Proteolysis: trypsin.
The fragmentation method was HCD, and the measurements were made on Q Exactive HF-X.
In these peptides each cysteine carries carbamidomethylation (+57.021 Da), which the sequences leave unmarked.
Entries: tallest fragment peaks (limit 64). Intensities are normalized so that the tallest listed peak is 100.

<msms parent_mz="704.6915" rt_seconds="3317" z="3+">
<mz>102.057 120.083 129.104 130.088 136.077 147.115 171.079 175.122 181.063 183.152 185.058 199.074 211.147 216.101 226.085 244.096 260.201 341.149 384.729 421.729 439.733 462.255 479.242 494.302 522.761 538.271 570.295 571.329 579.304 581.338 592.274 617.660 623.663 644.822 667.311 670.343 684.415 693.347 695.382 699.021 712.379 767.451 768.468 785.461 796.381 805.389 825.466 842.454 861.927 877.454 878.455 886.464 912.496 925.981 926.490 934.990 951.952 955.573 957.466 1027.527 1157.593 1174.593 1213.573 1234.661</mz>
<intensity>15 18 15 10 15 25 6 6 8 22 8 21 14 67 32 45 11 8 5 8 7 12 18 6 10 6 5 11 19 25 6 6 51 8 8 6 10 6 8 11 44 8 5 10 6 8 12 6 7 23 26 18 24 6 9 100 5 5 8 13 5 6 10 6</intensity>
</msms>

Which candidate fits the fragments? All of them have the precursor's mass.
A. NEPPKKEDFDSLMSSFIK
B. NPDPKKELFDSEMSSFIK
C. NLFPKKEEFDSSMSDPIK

It's A: NEPPKKEDFDSLMSSFIK.

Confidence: 99%
Ions assigned:
- 147.115: y1
- 260.201: y2
- 494.302: y4
- 581.338: y5
- 712.379: y6
- 825.466: y7
- 912.496: y8
- 1027.527: y9
- 1174.593: y10
- 886.464: y15^2
- 934.990: y16^2
- 623.663: y16^3
- 244.096: b2
- 341.149: b3
- 129.104: y1-18
- 130.088: y1-17
- 877.454: y15-18^2
- 925.981: y16-18^2
- 226.085: b2-18
- 592.274: b10-17^2
- 216.101: a2
- 699.021: parent-17^3
- 695.382: PPKKED internal
- 102.057: imm(E)
- 120.083: imm(F)
- 926.490: y16-18^2+i